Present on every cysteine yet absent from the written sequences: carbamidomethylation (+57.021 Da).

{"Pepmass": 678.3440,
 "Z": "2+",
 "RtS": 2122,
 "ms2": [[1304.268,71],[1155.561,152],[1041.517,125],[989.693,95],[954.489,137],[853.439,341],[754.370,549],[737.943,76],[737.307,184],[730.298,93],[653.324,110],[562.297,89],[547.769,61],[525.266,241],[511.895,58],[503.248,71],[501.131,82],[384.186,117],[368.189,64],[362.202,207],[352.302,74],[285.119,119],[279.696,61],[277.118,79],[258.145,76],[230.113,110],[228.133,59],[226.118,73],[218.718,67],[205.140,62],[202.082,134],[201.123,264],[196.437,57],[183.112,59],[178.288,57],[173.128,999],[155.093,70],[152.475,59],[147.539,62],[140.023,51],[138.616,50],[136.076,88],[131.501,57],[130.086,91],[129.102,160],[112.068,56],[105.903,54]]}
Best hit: SLNSTVTQYSQK [firm, 99%]
Monoisotopic mass: 1354.6729 Da | Explained intensity: 67% | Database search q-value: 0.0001 | Protein: Tropomyosin 1 (TPM1, A0A671XT35) | Location: 277-288 | Protein's organism: Sparus aurata | Precursor neutral mass: 1354.673 Da | Residues the ladder does not order: S1-L2, S10-K12
Identified fragments: 362.202 -> y3, 525.266 -> y4, 653.324 -> y5, 754.370 -> y6, 853.439 -> y7, 954.489 -> y8, 1041.517 -> y9, 1155.561 -> y10, 201.123 -> b2, 503.248 -> b5, 129.102 -> y1-H2O, 130.086 -> y1-NH3, 258.145 -> y2-NH3, 183.112 -> b2-H2O, 384.186 -> b4-H2O, 173.128 -> a2, 202.082 -> internal NS, 228.133 -> internal LN, 230.113 -> internal TQ, 136.076 -> Y immonium

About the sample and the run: The biological material was derived from Sparus aurata. Peptides were generated by digestion with trypsin. Spectra from Q Exactive.